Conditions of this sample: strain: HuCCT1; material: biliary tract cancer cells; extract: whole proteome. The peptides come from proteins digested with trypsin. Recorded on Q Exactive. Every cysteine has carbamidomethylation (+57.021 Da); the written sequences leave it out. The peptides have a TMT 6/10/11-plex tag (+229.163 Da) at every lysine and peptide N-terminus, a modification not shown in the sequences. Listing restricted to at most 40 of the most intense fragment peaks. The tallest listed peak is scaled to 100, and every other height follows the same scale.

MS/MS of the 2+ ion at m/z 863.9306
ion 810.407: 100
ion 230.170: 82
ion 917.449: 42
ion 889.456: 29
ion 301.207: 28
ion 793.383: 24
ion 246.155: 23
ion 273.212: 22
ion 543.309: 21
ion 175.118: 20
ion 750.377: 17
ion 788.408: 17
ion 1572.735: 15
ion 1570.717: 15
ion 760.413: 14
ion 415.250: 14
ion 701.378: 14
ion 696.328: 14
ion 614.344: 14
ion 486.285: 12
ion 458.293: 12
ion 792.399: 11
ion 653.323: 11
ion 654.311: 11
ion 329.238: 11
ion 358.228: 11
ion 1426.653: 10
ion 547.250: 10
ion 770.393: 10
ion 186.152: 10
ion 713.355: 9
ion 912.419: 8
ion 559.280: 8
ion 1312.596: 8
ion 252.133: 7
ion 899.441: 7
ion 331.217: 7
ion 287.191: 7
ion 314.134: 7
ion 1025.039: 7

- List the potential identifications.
    AGGAGASSEPPGPSEAR, 99%

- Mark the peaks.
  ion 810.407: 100 y8
ion 230.170: 82 whole tag
ion 917.449: 42 b9
ion 889.456: 29 a9
ion 301.207: 28 b1
ion 793.383: 24 y8-NH3
ion 246.155: 23 y2
ion 273.212: 22 a1
ion 543.309: 21 b5
ion 175.118: 20 y1
ion 750.377: 17 unassigned
ion 788.408: 17 b8
ion 1572.735: 15 unassigned
ion 1570.717: 15 unassigned
ion 760.413: 14 a8
ion 415.250: 14 b3
ion 701.378: 14 b7
ion 696.328: 14 y7-NH3
ion 614.344: 14 b6
ion 486.285: 12 b4
ion 458.293: 12 a4
ion 792.399: 11 y8-H2O
ion 653.323: 11 unassigned
ion 654.311: 11 unassigned
ion 329.238: 11 unassigned
ion 358.228: 11 b2
ion 1426.653: 10 y16
ion 547.250: 10 unassigned
ion 770.393: 10 b8-H2O
ion 186.152: 10 unassigned
ion 713.355: 9 y7
ion 912.419: 8 unassigned
ion 559.280: 8 y5
ion 1312.596: 8 unassigned
ion 252.133: 7 int(PPG)
ion 899.441: 7 b9-H2O
ion 331.217: 7 unassigned
ion 287.191: 7 unassigned
ion 314.134: 7 int(SEP)
ion 1025.039: 7 unassigned

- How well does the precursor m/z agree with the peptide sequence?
  The calculated m/z comes out at 863.9315, for an error of -1.1 ppm.

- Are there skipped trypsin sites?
  None present.